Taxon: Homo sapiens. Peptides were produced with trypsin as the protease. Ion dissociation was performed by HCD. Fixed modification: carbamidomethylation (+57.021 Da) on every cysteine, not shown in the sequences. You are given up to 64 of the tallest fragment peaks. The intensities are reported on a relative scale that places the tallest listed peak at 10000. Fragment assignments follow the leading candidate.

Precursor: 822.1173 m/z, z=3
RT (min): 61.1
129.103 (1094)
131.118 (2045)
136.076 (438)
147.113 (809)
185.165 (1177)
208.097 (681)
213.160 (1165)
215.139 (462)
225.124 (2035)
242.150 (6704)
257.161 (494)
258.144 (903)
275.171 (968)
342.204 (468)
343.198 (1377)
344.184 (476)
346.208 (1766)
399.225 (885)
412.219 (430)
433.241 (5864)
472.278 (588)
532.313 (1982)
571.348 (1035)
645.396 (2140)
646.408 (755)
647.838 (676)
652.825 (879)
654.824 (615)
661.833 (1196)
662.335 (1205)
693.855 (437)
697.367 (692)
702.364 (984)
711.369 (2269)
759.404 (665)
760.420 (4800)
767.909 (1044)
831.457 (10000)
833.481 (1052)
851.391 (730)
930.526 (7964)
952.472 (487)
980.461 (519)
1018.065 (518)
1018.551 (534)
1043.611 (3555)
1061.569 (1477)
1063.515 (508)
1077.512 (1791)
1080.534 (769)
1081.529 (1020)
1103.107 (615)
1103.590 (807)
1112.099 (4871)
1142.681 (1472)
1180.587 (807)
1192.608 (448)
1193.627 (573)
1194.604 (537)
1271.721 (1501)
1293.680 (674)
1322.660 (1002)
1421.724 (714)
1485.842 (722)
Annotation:
mz,ion
129.10,y1-H2O
136.08,Imm-Y
147.11,y1
185.17,VL-CO internal
213.16,VL internal
215.14,TL internal
225.12,b2-NH3
242.15,b2
257.16,y2-H2O
258.14,y2-NH3
275.17,y2
342.20,LEV internal
343.20,b3
344.18,TLE internal
346.21,y3
399.23,LVAD internal
412.22,b4-H2O
433.24,y4
472.28,KTLE internal
532.31,y5
645.40,y6
652.83,b12-H2O++
661.83,b12++
662.34,b12++ isotope
702.36,b13-H2O++
711.37,b13++
760.42,y7
767.91,b14++
831.46,y8
851.39,b8
930.53,y9
1018.07,y19++
1043.61,y10
1061.57,y20++
1063.52,b10-NH3
1080.53,b10
1081.53,b10 isotope
1103.59,y21-NH3++
1112.10,y21++
1142.68,y11
1193.63,b11
1271.72,y12
1322.66,b12
1421.72,b13
1485.84,y14
Hits:
1. IQTSGSNYKTLEVLVADLVSAQK - high
Modified residues: none
Explained intensity: 85%
Bond coverage: 18 of 22
Protein's organism: Homo sapiens
Residues whose order the peaks leave open: I1-Q2, G5-Y8